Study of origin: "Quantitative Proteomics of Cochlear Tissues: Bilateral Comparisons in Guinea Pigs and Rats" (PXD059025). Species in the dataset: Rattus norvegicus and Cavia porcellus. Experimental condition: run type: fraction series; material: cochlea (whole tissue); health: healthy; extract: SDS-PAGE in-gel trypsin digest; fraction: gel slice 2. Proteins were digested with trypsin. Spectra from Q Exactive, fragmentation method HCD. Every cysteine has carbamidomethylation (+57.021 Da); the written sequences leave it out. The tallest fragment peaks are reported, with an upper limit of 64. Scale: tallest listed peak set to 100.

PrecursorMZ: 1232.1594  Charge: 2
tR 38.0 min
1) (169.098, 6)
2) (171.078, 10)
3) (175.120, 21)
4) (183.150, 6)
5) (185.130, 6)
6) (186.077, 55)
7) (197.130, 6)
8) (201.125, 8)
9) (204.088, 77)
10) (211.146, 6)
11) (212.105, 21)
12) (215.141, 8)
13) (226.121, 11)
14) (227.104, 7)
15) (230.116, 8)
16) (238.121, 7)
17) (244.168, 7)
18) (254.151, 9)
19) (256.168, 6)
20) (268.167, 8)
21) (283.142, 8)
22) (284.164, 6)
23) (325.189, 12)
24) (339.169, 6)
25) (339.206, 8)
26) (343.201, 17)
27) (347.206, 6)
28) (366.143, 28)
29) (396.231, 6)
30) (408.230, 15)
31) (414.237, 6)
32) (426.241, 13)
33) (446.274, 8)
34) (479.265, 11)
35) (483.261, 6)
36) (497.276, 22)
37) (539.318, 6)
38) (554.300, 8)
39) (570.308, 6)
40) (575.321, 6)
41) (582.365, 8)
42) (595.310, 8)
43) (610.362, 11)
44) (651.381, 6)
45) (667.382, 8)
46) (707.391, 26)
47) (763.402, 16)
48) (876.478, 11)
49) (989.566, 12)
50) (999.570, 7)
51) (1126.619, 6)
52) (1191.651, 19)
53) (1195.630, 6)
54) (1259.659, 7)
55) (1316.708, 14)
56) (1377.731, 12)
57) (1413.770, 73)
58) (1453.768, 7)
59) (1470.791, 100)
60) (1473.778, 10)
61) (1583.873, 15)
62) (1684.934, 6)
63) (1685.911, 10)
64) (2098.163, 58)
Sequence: ASALATIGPPTELITSEVTAR plus O-linked sugar of composition HexNAc1Hex1 (+365.132 Da), site not determined (90%)
Interpreted peaks:
1) (169.098, 6) "?"
2) (171.078, 10) "?"
3) (175.120, 21) "y1+"
4) (183.150, 6) "?"
5) (185.130, 6) "int. AL"
6) (186.077, 55) "HexNAc-H2O oxonium"
7) (197.130, 6) "int. TI-H2O"
8) (201.125, 8) "int. VT"
9) (204.088, 77) "HexNAc oxonium"
10) (211.146, 6) "?"
11) (212.105, 21) "b3-H2O+"
12) (215.141, 8) "int. TI"
13) (226.121, 11) "?"
14) (227.104, 7) "?"
15) (230.116, 8) "b3+"
16) (238.121, 7) "?"
17) (244.168, 7) "?"
18) (254.151, 9) "?"
19) (256.168, 6) "int. ALA"
20) (268.167, 8) "int. IGP"
21) (283.142, 8) "?"
22) (284.164, 6) "?"
23) (325.189, 12) "b4-H2O+"
24) (339.169, 6) "?"
25) (339.206, 8) "?"
26) (343.201, 17) "b4+"
27) (347.206, 6) "y3+"
28) (366.143, 28) "HexHexNAc oxonium"
29) (396.231, 6) "b5-H2O+"
30) (408.230, 15) "?"
31) (414.237, 6) "b5+"
32) (426.241, 13) "?"
33) (446.274, 8) "y4+"
34) (479.265, 11) "?"
35) (483.261, 6) "?"
36) (497.276, 22) "b6-H2O+"
37) (539.318, 6) "?"
38) (554.300, 8) "?"
39) (570.308, 6) "?"
40) (575.321, 6) "y5+"
41) (582.365, 8) "?"
42) (595.310, 8) "?"
43) (610.362, 11) "b7-H2O+"
44) (651.381, 6) "int. PPTELI"
45) (667.382, 8) "b8-H2O+"
46) (707.391, 26) "y13++"
47) (763.402, 16) "y7+"
48) (876.478, 11) "y8+"
49) (989.566, 12) "y9+"
50) (999.570, 7) "?"
51) (1126.619, 6) "?"
52) (1191.651, 19) "?"
53) (1195.630, 6) "?"
54) (1259.659, 7) "?"
55) (1316.708, 14) "y12+"
56) (1377.731, 12) "?"
57) (1413.770, 73) "y13+"
58) (1453.768, 7) "y14-NH3+"
59) (1470.791, 100) "y14+"
60) (1473.778, 10) "?"
61) (1583.873, 15) "y15+"
62) (1684.934, 6) "y16+"
63) (1685.911, 10) "?"
64) (2098.163, 58) "Y0+"